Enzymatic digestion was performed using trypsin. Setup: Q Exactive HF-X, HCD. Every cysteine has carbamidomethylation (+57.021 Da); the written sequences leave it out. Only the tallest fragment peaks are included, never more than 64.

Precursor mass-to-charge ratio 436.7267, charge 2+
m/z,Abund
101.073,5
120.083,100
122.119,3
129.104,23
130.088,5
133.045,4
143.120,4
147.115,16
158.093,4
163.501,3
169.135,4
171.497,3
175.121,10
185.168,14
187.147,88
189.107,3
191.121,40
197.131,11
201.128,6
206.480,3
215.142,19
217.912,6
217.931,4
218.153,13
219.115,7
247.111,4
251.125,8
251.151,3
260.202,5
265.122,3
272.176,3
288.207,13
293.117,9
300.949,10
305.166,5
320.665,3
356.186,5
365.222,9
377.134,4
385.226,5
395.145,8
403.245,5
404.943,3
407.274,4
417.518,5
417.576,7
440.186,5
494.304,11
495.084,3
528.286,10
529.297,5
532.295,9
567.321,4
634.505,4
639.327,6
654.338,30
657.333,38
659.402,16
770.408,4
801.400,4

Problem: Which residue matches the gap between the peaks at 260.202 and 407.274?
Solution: That is a gap of 147.072, so it matches phenylalanine (F) (residue mass 147.068).

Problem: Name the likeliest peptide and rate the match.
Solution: {"AFCSFLK": 0.90}

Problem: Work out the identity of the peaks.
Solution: 120.083 (Imm-F); 191.121 (a2); 654.338 (y5); 129.104 (y1-H2O); 147.115 (y1); 494.304 (y4); 395.145 (int. FCS); 219.115 (b2); 260.202 (y2); 130.088 (y1-NH3); 133.045 (Imm-C(cam)); 801.400 (y6); 377.134 (int. FCS-H2O); 407.274 (y3)

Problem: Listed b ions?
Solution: b2.

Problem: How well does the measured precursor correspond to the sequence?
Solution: The mass error is +14.5 ppm, as the calculated m/z is 436.7204.

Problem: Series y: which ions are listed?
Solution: y1, y2, y3, y4, y5 and y6.